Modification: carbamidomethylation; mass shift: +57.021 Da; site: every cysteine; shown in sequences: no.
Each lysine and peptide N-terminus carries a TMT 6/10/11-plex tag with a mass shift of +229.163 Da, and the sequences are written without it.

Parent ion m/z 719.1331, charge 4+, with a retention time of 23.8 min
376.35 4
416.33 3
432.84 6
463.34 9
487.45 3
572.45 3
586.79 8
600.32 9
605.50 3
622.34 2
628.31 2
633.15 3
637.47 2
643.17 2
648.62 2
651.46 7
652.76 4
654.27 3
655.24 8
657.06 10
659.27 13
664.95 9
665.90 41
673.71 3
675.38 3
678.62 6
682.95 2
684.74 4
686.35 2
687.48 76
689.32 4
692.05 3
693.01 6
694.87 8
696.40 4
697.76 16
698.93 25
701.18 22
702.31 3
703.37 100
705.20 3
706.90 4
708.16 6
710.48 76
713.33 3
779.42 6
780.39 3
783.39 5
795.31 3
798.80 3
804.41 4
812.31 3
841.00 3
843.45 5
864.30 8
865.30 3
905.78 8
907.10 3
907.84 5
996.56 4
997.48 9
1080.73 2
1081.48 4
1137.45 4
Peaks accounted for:
376.35 → y1 +K
463.34 → y2 +S
600.32 → y3 +H
713.33 → y4 +L
659.27 → y9++
416.33 → b2 +AD
779.42 → b10++
Candidate: ADAEKAQEQQQQM[Oxidation]AELHSK (probable, 90%)
Precursor mass error: +2.6 ppm
Backbone bonds with an ion: 6 of 18
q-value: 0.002
Protein: Ribosome-binding protein 1 (RRBP1, Q9P2E9)
Neutral mass: 2872.503 Da
Order not shown by the fragments: A1-D2, A3-Q10, Q11-E15

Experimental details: Sampled organism(s): Homo sapiens. Sample conditions: run type: fraction series; material: hiPSC-derived pancreatic endocrine cells and adult pancreatic islets (mixed in TMT pool); extract: basic pH reversed-phase peptide fraction. Enzymatic digestion was performed using trypsin. Precursors were fragmented using CID; instrument: Orbitrap Fusion. Fragment tolerance: 0.5 m/z.